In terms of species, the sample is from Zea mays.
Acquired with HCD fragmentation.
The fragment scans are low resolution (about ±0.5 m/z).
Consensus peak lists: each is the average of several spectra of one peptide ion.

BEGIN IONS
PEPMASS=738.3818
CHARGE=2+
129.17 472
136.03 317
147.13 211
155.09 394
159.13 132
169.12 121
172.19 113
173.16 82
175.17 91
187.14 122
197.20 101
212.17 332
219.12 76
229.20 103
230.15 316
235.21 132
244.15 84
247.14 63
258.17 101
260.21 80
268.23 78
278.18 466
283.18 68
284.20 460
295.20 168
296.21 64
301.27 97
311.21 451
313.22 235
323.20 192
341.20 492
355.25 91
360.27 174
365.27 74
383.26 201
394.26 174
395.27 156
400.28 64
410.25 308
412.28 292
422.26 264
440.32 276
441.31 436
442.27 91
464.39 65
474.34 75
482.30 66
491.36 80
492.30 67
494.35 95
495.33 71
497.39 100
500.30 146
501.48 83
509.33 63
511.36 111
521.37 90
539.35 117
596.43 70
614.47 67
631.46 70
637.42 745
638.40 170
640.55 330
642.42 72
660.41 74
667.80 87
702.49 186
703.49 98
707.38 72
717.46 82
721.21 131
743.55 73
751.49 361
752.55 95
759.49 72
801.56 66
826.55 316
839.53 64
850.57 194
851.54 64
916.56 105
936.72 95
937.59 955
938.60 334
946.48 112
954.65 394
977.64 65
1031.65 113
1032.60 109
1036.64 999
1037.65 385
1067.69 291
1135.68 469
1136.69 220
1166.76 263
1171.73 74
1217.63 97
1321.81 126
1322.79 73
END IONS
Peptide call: GPGEVVSVNPVYMK (secure)
Modifications: none
Molecular formula: C66H106N16O20S
Intensity explained: 54%
Bonds covered: 11 of 13
Order not fixed by the main ion series: G1-P2, P10-V11
Assignments: 147.13 is y1, 278.18 is y2, 441.31 is y3, 637.42 is y5, 751.49 is y6, 850.57 is y7, 937.59 is y8, 1036.64 is y9, 1135.68 is y10, 1321.81 is y12, 155.09 is b2, 212.17 is b3, 341.20 is b4, 440.32 is b5, 539.35 is b6, 839.53 is b9, 129.17 is y1-H2O, 260.21 is y2-H2O, 323.20 is b4-H2O, 422.26 is b5-H2O, 521.37 is b6-H2O, 707.38 is b8-H2O, 313.22 is a4, 412.28 is a5, 511.36 is a6, 136.03 is imm. Y, 442.27 is y3 13C, 638.40 is y5 13C, 752.55 is y6 13C, 851.54 is y7 13C, 938.60 is y8 13C, 1037.65 is y9 13C, 1136.69 is y10 13C, 1322.79 is y12 13C